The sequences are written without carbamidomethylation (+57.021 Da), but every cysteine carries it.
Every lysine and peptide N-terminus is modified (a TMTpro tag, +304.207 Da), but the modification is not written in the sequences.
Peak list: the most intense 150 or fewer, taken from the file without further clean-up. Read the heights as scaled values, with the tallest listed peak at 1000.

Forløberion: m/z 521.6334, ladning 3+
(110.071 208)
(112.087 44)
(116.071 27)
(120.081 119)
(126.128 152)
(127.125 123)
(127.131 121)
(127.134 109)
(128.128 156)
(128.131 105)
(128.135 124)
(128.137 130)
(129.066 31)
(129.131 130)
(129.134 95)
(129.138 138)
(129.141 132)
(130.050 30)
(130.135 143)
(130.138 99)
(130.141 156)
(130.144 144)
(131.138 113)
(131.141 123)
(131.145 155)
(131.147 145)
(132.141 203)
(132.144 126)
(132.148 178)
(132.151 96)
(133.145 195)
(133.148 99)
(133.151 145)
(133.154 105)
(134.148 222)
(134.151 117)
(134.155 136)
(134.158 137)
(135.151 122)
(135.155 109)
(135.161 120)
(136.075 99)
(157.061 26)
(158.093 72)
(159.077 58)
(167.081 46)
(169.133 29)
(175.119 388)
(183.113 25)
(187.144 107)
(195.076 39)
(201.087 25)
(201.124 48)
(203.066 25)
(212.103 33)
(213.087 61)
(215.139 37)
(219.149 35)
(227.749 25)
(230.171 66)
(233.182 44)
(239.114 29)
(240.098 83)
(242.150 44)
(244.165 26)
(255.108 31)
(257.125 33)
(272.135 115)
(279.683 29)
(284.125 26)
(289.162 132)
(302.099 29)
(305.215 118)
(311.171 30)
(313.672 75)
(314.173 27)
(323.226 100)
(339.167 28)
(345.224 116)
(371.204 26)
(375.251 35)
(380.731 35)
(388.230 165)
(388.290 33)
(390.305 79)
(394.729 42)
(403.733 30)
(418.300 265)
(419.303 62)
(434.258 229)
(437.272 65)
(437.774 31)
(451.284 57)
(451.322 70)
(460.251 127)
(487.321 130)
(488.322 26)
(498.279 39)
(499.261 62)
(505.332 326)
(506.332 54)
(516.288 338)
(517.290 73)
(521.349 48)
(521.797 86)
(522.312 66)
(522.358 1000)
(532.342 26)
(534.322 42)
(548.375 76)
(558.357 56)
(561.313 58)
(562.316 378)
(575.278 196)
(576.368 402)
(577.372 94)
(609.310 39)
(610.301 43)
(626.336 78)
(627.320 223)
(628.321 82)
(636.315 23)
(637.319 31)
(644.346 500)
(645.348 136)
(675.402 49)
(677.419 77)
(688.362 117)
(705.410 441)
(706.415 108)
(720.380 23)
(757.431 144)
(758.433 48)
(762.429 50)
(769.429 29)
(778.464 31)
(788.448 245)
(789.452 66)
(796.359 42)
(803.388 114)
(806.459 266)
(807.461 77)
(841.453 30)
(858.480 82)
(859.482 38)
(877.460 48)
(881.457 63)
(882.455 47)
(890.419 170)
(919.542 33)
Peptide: LSAETLQQVNR [0.99]
Chemical formula: C60[13C]7H116N18[15N]2O22; Bonds covered: 10 of 10; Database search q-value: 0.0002; Protein: Pseudouridylate synthase 1 homolog (PUS1, Q9Y606); Stretches of unproven order: none
Peak identities: {"112.087": "R-NH3 immonium", "126.128": "reporter ion", "127.125": "reporter ion", "127.131": "reporter ion", "127.134": "reporter ion", "128.128": "reporter ion", "128.131": "reporter ion", "128.135": "reporter ion", "128.137": "reporter ion", "129.131": "reporter ion", "129.134": "reporter ion", "129.138": "reporter ion", "129.141": "reporter ion", "130.135": "reporter ion", "130.138": "reporter ion", "130.141": "reporter ion", "130.144": "reporter ion", "131.138": "reporter ion", "131.141": "reporter ion", "131.145": "reporter ion", "131.147": "reporter ion", "132.141": "reporter ion", "132.144": "reporter ion", "132.148": "reporter ion", "132.151": "reporter ion", "133.145": "reporter ion", "133.148": "reporter ion", "133.151": "reporter ion", "133.154": "reporter ion", "134.148": "reporter ion", "134.151": "reporter ion", "134.155": "reporter ion", "134.158": "reporter ion", "135.151": "reporter ion", "135.155": "reporter ion", "135.161": "reporter ion", "158.093": "y1-NH3", "159.077": "internal SA", "175.119": "y1", "187.144": "internal TL-CO", "201.087": "internal AE", "215.139": "internal TL", "242.150": "internal LQ", "257.125": "internal QQ", "272.135": "y2-NH3", "289.162": "y2", "305.215": "intact tag", "371.204": "y3-NH3", "388.230": "y3", "390.305": "a1", "418.300": "b1", "419.303": "b1 isotope", "487.321": "b2-H2O", "488.322": "b2-H2O isotope", "498.279": "y4-H2O", "499.261": "y4-NH3", "505.332": "b2", "506.332": "b2 isotope", "516.288": "y4", "517.290": "y4 isotope", "548.375": "a3", "558.357": "b3-H2O", "576.368": "b3", "577.372": "b3 isotope", "627.320": "y5-NH3", "628.321": "y5-NH3 isotope", "644.346": "y5", "645.348": "y5 isotope", "677.419": "a4", "705.410": "b4", "706.415": "b4 isotope", "757.431": "y6", "758.433": "y6 isotope", "778.464": "a5", "788.448": "b5-H2O", "789.452": "b5-H2O isotope", "806.459": "b5", "807.461": "b5 isotope", "841.453": "y7-NH3", "858.480": "y7", "859.482": "y7 isotope", "919.542": "b6"}

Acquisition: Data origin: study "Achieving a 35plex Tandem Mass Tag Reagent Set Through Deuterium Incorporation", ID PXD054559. Biological source: Homo sapiens. Experimental condition: material: cells. Proteins were digested with trypsin. Fragmentation mode: HCD.